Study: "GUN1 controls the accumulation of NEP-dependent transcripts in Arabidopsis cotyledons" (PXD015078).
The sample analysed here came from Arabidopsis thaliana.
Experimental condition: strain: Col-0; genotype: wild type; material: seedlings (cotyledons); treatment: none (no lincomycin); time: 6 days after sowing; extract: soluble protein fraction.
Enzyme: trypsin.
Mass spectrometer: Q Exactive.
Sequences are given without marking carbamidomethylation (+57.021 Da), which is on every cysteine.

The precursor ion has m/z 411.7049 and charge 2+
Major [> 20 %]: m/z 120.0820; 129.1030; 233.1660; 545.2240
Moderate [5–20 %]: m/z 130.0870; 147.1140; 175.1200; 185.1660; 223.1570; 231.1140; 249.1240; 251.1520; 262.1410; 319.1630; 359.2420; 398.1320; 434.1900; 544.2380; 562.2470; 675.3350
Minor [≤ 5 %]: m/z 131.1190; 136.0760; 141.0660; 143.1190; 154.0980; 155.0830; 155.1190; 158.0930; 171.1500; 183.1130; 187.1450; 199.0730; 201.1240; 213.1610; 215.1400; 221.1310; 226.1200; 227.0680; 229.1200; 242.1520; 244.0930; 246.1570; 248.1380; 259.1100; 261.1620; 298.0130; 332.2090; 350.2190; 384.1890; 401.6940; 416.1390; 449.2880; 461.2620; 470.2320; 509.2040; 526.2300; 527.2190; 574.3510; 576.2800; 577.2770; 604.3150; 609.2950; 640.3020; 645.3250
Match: FLQDGDK
Probability: 99%
Other possibilities: none found
PTMs: none; Chemical formula: C36H55N9O13; Calculated mass: 821.3919 Da; Mass error: +4.0 ppm; Share of listed intensity explained: 65%; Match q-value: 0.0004; Observed mass: 821.395 Da; Order not fixed by the main ion series: none
Peaks accounted for: 120.0820 -> imm. F, 129.1030 -> y1-H2O, 130.0870 -> y1-NH3, 147.1140 -> y1, 233.1660 -> a2, 242.1520 -> int LQ, 244.0930 -> int QD, 261.1620 -> b2, 262.1410 -> y2, 319.1630 -> y3, 434.1900 -> y4, 544.2380 -> b5-NH3, 545.2240 -> y5-NH3, 562.2470 -> y5, 675.3350 -> y6